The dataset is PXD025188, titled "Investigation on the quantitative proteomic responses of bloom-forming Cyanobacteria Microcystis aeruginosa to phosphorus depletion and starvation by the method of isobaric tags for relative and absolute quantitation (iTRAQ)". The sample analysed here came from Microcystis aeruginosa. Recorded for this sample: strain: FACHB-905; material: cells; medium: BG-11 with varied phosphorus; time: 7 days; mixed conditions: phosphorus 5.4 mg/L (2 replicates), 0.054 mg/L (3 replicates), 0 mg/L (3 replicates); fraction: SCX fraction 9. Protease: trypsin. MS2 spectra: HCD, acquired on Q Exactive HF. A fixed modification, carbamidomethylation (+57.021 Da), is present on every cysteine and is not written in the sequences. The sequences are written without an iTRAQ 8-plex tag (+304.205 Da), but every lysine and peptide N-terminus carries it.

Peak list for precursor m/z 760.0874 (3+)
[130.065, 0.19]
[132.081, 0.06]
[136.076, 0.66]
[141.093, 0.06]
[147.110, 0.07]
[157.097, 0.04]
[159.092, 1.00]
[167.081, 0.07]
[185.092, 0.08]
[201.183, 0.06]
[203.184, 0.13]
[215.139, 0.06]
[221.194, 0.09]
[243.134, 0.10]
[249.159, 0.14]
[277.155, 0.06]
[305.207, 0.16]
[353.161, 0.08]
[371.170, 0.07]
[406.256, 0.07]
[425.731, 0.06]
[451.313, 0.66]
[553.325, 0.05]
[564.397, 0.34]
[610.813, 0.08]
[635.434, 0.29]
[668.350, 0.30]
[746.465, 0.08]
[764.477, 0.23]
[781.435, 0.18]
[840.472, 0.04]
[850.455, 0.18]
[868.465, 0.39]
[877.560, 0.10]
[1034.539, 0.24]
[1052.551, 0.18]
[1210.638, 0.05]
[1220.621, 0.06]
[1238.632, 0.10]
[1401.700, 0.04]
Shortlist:
  TFDLSPSWYIEALK [confident, 99%]
PTMs: only the fixed ones; Chemical formula: C94[13C]14H164N22[15N]2O29; Monoisotopic mass: 2277.2506 Da; Precursor mass error: -4.5 ppm; Matched intensity: 86%; Cleavages seen: 12 of 13; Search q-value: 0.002; Protein match: Phycocyanin alpha subunit (cpcA1, B0JHB6); Protein positions: 121-134; Observed mass: 2277.240 Da; Order not shown by the fragments: P6-S7
Ions assigned:
  136.076 imm Y
  157.097 internal SP-CO
  159.092 imm W
  167.081 internal SP-H2O
  185.092 internal SP
  215.139 internal IE-CO
  243.134 internal IE
  249.159 internal YI-CO
  277.155 internal YI
  353.161 internal PSW-H2O
  371.170 internal PSW
  406.256 b1
  451.313 y1
  553.325 b2
  564.397 y2
  635.434 y3
  668.350 b3
  746.465 y4-H2O
  764.477 y4
  781.435 b4
  840.472 a5
  850.455 b5-H2O
  868.465 b5
  877.560 y5
  1034.539 b7-H2O
  1052.551 b7
  1210.638 a8
  1220.621 b8-H2O
  1238.632 b8
  1401.700 b9